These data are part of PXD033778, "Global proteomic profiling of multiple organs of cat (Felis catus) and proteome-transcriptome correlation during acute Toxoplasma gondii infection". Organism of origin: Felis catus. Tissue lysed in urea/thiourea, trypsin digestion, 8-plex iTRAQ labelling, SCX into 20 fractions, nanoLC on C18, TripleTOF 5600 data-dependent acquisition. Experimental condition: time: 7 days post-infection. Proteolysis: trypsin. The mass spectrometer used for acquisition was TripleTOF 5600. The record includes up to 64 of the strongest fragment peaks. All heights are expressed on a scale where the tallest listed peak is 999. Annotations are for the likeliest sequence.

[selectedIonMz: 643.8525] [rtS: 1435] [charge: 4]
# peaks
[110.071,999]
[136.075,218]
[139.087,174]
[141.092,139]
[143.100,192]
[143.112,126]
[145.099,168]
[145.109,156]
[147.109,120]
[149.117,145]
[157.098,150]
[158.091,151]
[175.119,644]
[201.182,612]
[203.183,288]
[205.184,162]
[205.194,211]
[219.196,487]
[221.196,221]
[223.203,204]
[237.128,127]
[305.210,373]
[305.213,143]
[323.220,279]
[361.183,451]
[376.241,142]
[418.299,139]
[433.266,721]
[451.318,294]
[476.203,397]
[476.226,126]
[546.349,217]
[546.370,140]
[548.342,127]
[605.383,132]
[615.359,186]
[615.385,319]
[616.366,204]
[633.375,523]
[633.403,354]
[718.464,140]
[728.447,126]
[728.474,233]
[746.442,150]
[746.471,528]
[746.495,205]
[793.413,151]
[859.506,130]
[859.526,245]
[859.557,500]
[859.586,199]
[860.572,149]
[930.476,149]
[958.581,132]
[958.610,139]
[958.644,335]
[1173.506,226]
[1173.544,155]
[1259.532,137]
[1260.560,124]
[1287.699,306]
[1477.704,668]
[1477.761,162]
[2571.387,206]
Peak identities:
175.119  y1
361.183  y3
476.203  y4
1477.704  y10
433.266  b1
546.349  b2
633.375  b3
746.471  b4
859.557  b5
958.610  b6
548.342  b7++
158.091  y1-NH3
615.385  b3-H2O
616.366  b3-NH3
728.474  b4-H2O
605.383  a3
718.464  a4
110.071  Imm-H
305.210  intact tag
Ranked matches: {"[+304.2054]-QLSILVHPDK[+304.2054]NQDDADR": "high, 99%"}
Chemical formula: C96[13C]14H182N32[15N]2O36
Theoretical neutral mass: 2571.3866 Da
Precursor mass error: -2.2 ppm
Matched intensity: 45%
From protein: J domain-containing protein (DNAJC8, A0ABI7ZSV9)
Protein positions: 79-95
Neutral mass: 2571.381 Da
Residues whose order the peaks leave open: P8-D13, A15-D16